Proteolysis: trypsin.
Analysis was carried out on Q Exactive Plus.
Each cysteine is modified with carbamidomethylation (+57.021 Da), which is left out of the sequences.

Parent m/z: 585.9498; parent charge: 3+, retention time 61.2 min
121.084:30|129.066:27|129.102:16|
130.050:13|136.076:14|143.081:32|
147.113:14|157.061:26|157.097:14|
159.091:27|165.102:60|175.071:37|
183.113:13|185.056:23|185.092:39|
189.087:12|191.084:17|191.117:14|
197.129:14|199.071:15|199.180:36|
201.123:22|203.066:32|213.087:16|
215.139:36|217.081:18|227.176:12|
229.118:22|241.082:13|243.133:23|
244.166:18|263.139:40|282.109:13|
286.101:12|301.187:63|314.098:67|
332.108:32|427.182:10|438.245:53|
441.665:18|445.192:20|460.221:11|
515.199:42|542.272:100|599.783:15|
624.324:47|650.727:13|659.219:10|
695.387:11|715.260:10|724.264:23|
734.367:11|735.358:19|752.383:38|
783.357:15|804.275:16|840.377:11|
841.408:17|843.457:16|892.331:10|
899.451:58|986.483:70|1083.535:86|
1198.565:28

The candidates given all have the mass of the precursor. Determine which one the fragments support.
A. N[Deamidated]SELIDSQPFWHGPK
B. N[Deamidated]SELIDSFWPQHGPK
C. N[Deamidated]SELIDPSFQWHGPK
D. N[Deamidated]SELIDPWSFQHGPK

Pick C, N[Deamidated]SELIDPSFQWHGPK. Matched b and y ions: 12 for A, 11 for B, 15 for C and 12 for D.

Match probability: 98%
Fragment matches: y1 +K (147.113), y2 +P (244.166), y3 +G (301.187), y4 +H (438.245), y5 +W (624.324), y6 +Q (752.383), y7 +F (899.451), y8 +S (986.483), y9 +P (1083.535), y9^2+ (542.272), y10 +D (1198.565), y10^2+ (599.783), b2 +N[Deamidated]S (203.066), b3 +E (332.108), b4 +L (445.192), y1-H2O (129.102), y6-NH3 (735.358), b2-H2O (185.056), b3-H2O (314.098), b4-H2O (427.182), a2 (175.071), PS-CO internal (157.097), PS internal (185.092), SE-CO internal (189.087), SE-H2O internal (199.071), LI-CO internal (199.180), ID-CO internal (201.123), DP internal (213.087), EL-CO internal (215.139), SE internal (217.081), LI internal (227.176), ID internal (229.118), EL internal (243.133), PSFQ internal (460.221), PSFQWH internal (783.357), imm(W) (159.091)